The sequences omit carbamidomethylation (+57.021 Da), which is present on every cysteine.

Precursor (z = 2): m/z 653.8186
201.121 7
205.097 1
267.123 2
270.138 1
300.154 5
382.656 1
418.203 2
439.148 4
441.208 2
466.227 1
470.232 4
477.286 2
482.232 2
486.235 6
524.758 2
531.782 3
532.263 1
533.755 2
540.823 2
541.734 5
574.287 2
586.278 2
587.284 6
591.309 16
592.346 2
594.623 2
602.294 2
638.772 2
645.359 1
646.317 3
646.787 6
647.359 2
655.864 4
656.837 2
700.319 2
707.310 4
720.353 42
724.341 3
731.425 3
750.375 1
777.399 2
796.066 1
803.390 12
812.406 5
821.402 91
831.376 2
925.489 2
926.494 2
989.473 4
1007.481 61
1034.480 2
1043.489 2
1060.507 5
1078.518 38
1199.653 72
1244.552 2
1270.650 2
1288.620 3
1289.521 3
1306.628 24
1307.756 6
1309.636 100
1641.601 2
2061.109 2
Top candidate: DIAWTEDSK[hydroxyisobutyryl]R
Est. probability: 90%
Mods: hydroxyisobutyrylation on K9
Error: +2.0 ppm
From protein: WD repeat-containing protein 1 (Wdr1, O88342)
Residues the ladder does not order: D1-I2, D7-R10
Peak identities:
201.121 7 a2
205.097 1 ?
267.123 2 ?
270.138 1 ?
300.154 5 b3
382.656 1 ?
418.203 2 ?
439.148 4 ?
441.208 2 ?
466.227 1 ?
470.232 4 ?
477.286 2 ?
482.232 2 ?
486.235 6 b4
524.758 2 ?
531.782 3 ?
532.263 1 ?
533.755 2 ?
540.823 2 ?
541.734 5 ?
574.287 2 y4-17
586.278 2 ?
587.284 6 b5
591.309 16 y4
592.346 2 ?
594.623 2 ?
602.294 2 ?
638.772 2 ?
645.359 1 ?
646.317 3 ?
646.787 6 ?
647.359 2 ?
655.864 4 ?
656.837 2 ?
700.319 2 ?
707.310 4 ?
720.353 42 y5
724.341 3 ?
731.425 3 ?
750.375 1 ?
777.399 2 ?
796.066 1 ?
803.390 12 y6-18
812.406 5 ?
821.402 91 y6
831.376 2 ?
925.489 2 ?
926.494 2 ?
989.473 4 y7-18
1007.481 61 y7
1034.480 2 ?
1043.489 2 ?
1060.507 5 y8-18
1078.518 38 y8
1199.653 72 ?
1244.552 2 ?
1270.650 2 ?
1288.620 3 ?
1289.521 3 ?
1306.628 24 p
1307.756 6 ?
1309.636 100 ?
1641.601 2 ?
2061.109 2 ?

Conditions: Sampled organism(s): Mus musculus. The sample: material: kidney. enzyme=trypsin. Spectra from timsTOF Pro. These are deconvoluted peaks, so an ion of higher charge, the precursor included, can appear at its 1+ m/z.